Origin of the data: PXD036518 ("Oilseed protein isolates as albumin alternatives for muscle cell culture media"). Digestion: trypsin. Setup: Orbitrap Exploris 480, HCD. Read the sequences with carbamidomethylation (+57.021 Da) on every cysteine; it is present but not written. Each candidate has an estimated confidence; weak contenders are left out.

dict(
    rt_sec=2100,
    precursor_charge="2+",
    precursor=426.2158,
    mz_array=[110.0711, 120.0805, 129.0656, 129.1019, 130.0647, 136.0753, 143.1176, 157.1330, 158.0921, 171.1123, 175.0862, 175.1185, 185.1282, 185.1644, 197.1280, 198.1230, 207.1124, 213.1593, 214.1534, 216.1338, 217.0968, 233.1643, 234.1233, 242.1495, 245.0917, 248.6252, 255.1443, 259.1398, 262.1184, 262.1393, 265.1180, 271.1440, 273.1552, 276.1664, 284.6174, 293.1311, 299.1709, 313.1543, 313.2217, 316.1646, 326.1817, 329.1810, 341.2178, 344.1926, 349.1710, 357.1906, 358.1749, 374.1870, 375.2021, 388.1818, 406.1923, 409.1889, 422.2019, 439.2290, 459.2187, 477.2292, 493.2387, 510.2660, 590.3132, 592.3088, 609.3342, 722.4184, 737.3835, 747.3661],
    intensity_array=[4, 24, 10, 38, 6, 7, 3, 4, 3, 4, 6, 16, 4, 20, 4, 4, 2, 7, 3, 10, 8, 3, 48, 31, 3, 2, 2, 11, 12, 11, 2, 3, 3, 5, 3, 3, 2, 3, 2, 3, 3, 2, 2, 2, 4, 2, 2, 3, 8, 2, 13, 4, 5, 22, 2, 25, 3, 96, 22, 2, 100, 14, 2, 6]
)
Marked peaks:
mz,ion
120.0805,immonium F
234.1233,a2
242.1495,int. LAG
245.0917,b2-NH3
255.1443,int. GSK-H2O
262.1184,b2
262.1393,y2
273.1552,int. GSK
329.1810,int. LAGS
344.1926,int. AGSK
349.1710,y3
357.1906,b3-H2O
358.1749,b3-NH3
375.2021,b3
388.1818,y4-H2O
406.1923,y4
459.2187,y5-H2O
477.2292,y5
590.3132,y6
737.3835,y7
Assignment: NFLAGSKD
Probability: 0.99
Close rivals: nothing close
Modified residues: none; Molecular formula: C37H58N10O13; Intensity explained: 32%; Residues the ladder does not order: K7-D8